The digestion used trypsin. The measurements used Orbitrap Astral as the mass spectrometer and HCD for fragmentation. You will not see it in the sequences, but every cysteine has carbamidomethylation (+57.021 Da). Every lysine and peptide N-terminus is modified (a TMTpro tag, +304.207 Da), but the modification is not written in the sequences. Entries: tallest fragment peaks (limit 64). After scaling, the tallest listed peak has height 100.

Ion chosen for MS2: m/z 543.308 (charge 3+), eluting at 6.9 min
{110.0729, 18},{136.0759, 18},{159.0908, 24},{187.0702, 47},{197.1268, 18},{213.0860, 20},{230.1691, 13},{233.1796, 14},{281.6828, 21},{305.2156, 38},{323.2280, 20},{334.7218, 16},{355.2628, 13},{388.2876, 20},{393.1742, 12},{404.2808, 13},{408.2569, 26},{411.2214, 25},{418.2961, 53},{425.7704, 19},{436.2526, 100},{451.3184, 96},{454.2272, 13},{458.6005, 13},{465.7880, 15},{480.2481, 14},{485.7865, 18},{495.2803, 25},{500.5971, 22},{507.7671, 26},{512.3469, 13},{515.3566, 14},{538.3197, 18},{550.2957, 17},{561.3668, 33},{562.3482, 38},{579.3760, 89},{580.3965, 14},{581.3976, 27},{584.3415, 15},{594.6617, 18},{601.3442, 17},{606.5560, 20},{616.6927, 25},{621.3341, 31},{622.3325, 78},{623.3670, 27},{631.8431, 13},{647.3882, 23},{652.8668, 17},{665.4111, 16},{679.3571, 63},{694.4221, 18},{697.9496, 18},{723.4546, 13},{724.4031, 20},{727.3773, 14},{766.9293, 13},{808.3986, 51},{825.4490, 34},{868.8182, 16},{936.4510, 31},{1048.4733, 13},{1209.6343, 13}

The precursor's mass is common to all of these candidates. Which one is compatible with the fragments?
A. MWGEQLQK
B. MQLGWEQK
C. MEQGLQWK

A, i.e. MWGEQLQK.

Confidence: 0.99
Ions assigned: 451.3184 y1 | 579.3760 y2 | 436.2526 b1 | 622.3325 b2 | 679.3571 b3 | 808.3986 b4 | 936.4510 b5 | 561.3668 y2-18 | 562.3482 y2-17 | 281.6828 y2-17^2 | 495.2803 y6-17^2 | 408.2569 a1 | 159.0908 imm W | 305.2156 whole tag